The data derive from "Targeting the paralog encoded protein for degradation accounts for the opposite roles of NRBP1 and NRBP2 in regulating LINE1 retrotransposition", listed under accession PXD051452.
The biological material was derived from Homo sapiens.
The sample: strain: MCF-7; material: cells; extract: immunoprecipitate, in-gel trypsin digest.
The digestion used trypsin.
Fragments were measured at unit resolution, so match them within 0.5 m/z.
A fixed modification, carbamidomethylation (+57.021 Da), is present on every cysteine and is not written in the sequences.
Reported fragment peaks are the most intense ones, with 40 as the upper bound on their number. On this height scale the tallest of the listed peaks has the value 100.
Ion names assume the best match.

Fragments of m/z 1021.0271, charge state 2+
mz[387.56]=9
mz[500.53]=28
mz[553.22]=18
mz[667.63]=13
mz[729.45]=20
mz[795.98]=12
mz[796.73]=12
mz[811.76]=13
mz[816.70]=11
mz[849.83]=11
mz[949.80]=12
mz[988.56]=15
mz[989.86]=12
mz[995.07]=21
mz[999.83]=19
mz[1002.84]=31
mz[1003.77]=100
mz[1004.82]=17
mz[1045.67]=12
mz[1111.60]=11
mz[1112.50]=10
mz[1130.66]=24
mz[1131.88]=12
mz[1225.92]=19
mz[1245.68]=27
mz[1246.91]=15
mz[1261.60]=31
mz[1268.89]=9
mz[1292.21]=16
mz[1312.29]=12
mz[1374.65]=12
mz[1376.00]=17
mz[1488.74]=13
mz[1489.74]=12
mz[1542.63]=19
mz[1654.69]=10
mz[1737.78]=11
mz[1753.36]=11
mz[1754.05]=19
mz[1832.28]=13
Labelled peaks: {"500.53": "y4", "729.45": "y6 +TQ", "816.70": "y7 +S", "1245.68": "y12", "1374.65": "y13 +E", "1488.74": "y14 +N", "553.22": "b4", "1111.60": "b9", "1654.69": "b15", "1754.05": "b16 +V", "1489.74": "y14+i"}
Assignment: [Delta:H(2)C(2)]-IWNLNENSNGGSTQLVLR
Chance of being right: 0.85
Calculated mass: 2040.0389 Da; Precursor mass error: +0.4 ppm; Intensity explained: 26%; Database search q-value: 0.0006; Residues whose order the peaks leave open: I1-L4, N7-N9, T13-Q14, L17-R18